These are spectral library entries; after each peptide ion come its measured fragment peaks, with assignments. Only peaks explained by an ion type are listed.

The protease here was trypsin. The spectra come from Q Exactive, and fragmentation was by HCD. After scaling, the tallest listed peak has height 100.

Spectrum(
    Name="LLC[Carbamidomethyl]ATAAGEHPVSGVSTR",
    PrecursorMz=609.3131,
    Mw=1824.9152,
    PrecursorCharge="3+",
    mzs=[133.043, 175.119, 197.128, 199.180, 204.080, 227.175, 232.076, 274.122, 315.112, 324.131, 333.122, 387.206, 470.253, 563.282, 588.310, 598.803, 606.322, 634.323, 676.339, 684.846, 720.365, 791.373, 791.869, 800.380, 802.441, 856.927, 939.495, 1125.567, 1196.603],
    intensities=[29, 16, 8, 93, 19, 28, 16, 9, 9, 8, 11, 19, 10, 13, 42, 31, 18, 38, 8, 71, 72, 12, 14, 100, 98, 11, 19, 17, 14],
    assignment=["immonium C(cam)", "y1+", "internal-PV", "a2+", "internal-C[Carbamidomethyl]A-CO", "b2+", "internal-C[Carbamidomethyl]A", "internal-LC[Carbamidomethyl]", "internal-C[Carbamidomethyl]AT-H2O", "internal-GEH", "internal-C[Carbamidomethyl]AT", "b3+", "y9++", "y11++", "y6-H2O+", "y12++", "y6+", "y13++", "y14-NH3++", "y14++", "y15++", "y16-H2O++", "y16-NH3++", "y16++", "y8+", "y17++", "y9+", "y11+", "y12+"]
)
ID confidence: firm, 99%

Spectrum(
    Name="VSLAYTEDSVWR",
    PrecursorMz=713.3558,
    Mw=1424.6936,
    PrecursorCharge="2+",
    mzs=[136.076, 159.113, 175.119, 187.108, 254.150, 272.160, 282.181, 300.192, 361.197, 371.230, 547.300, 662.328, 704.344, 791.369, 892.416, 1055.478, 1126.516, 1239.602],
    intensities=[70, 15, 40, 22, 24, 25, 62, 24, 12, 19, 23, 20, 10, 32, 88, 100, 62, 19],
    assignment=["immonium Y", "a2+", "y1+", "b2+", "internal-SLA-H2O", "internal-SLA", "b3-H2O+", "b3+", "y2+", "b4+", "y4+", "y5+", "p-H2O++", "y6+", "y7+", "y8+", "y9+", "y10+"]
)
ID confidence: firm, 99%